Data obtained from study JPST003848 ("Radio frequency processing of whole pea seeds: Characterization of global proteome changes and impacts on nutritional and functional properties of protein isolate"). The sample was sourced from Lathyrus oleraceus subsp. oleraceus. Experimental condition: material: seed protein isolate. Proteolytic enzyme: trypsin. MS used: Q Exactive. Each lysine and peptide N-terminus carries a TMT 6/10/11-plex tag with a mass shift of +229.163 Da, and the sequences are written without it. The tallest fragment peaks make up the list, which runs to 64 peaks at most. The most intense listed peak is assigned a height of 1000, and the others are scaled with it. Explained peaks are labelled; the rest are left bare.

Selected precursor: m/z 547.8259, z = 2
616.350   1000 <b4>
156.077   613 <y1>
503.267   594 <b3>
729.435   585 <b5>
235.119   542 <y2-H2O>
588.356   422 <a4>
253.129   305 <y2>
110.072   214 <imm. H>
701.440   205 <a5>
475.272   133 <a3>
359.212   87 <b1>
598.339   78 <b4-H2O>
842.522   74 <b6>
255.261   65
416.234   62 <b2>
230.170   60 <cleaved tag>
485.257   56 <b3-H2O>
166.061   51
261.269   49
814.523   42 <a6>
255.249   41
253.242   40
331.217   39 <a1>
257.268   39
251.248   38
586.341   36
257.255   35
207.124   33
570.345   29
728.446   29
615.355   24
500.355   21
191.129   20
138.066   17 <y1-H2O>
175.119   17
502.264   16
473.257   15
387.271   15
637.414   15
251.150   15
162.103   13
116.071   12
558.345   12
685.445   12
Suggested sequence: EGSLLLPH
Estimated confidence: 50%
Not ruled out: EGSILLPH, 50%
The I/L forms fit the peaks equally well.
Precursor neutral mass: 1093.637 Da